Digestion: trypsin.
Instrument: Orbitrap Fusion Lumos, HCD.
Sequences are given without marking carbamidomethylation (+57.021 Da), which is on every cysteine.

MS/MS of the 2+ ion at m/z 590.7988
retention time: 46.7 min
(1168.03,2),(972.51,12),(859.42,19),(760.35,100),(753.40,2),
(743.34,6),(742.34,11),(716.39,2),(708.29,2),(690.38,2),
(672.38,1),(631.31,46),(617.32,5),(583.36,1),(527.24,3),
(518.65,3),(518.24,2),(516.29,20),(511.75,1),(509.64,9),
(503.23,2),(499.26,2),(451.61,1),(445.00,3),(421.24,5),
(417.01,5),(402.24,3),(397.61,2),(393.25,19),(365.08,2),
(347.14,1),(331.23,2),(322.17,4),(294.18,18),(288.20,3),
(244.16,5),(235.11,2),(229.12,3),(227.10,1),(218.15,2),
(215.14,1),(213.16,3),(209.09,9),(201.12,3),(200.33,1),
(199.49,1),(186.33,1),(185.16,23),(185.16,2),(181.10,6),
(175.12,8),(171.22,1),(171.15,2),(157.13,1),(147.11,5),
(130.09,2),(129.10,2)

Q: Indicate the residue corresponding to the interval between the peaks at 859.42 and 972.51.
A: The difference is 113.09, which corresponds to leucine or isoleucine (L/I), residue mass 113.08.

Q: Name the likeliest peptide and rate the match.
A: [Gln->pyro-Glu]-QPLVEDNNIR, near certain

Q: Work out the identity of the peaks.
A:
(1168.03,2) none,(972.51,12) y8,(859.42,19) y7,(760.35,100) y6,(753.40,2) none,
(743.34,6) none,(742.34,11) y6-H2O,(716.39,2) none,(708.29,2) none,(690.38,2) none,
(672.38,1) none,(631.31,46) y5,(617.32,5) none,(583.36,1) none,(527.24,3) none,
(518.65,3) none,(518.24,2) none,(516.29,20) y4,(511.75,1) none,(509.64,9) none,
(503.23,2) none,(499.26,2) y4-NH3,(451.61,1) none,(445.00,3) none,(421.24,5) b4,
(417.01,5) none,(402.24,3) y3,(397.61,2) none,(393.25,19) a4,(365.08,2) none,
(347.14,1) none,(331.23,2) none,(322.17,4) b3,(294.18,18) a3,(288.20,3) y2,
(244.16,5) none,(235.11,2) none,(229.12,3) int. VE,(227.10,1) none,(218.15,2) none,
(215.14,1) none,(213.16,3) int. LV,(209.09,9) b2,(201.12,3) int. VE-CO,(200.33,1) none,
(199.49,1) none,(186.33,1) none,(185.16,23) int. LV-CO,(185.16,2) none,(181.10,6) a2,
(175.12,8) y1,(171.22,1) none,(171.15,2) none,(157.13,1) none,(147.11,5) none,
(130.09,2) none,(129.10,2) none

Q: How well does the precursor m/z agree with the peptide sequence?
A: The calculated value is m/z 590.8015, and the resulting error is -4.5 ppm.

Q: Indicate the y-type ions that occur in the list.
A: y1, y2, y3, y4, y5, y6, y7 and y8.

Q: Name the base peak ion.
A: The identity of the m/z 760.35 peak is y6: the last 6 residues (EDNNIR), charge 1+.

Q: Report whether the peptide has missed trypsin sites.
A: No, none.